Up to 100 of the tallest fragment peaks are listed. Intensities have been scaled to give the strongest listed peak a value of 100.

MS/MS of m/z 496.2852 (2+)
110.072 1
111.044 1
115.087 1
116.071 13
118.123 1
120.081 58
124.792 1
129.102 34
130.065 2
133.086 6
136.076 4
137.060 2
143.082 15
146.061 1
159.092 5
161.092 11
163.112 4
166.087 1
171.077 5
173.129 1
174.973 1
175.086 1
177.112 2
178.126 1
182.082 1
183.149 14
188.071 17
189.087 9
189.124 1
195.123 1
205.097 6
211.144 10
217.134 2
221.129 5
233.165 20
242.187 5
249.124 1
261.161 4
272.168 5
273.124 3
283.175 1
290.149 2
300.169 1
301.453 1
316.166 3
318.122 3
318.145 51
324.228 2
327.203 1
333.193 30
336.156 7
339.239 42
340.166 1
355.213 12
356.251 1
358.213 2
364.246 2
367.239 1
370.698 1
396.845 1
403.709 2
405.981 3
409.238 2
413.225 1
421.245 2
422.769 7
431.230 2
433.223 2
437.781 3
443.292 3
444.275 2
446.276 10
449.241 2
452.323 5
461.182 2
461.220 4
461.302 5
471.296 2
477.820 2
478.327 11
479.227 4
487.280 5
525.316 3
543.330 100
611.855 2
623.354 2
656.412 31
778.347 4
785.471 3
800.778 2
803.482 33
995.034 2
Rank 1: STFLPLKW
Match confidence: 0.99
Molecular formula: C50H74N10O11
Calculated mass: 990.5539 Da
Error: +2.0 ppm
Explained intensity: 69%
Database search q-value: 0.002
Protein's organism: Homo sapiens
Precursor neutral mass: 990.556 Da
Explained peaks:
- imm(F), 120.081
- imm(W), 159.092
- a2, 161.092
- b2-H2O, 171.077
- internal LP-CO, 183.149
- b2, 189.087
- y1, 205.097
- internal LP, 211.144
- internal TF-CO, 221.129
- internal FL-CO, 233.165
- internal LK, 242.187
- internal TF, 249.124
- internal FL, 261.161
- y4(2+), 272.168
- y2-NH3, 316.166
- b3-H2O, 318.145
- internal LPL, 324.228
- y2, 333.193
- b3, 336.156
- internal PLK, 339.239
- internal FLP, 358.213
- a4, 421.245
- b4-H2O, 431.230
- y3, 446.276
- b4, 449.241
- internal LPLK, 452.323
- internal FLPL, 471.296
- precursor-H2O(2+), 487.280
- y4-H2O, 525.316
- y4, 543.330
- y5, 656.412
- y6, 803.482

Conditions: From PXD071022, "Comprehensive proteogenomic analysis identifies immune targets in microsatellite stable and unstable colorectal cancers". Sample organism: Homo sapiens. The analysis was done without digesting the sample with a protease. Mass spectrometer: Orbitrap Ascend.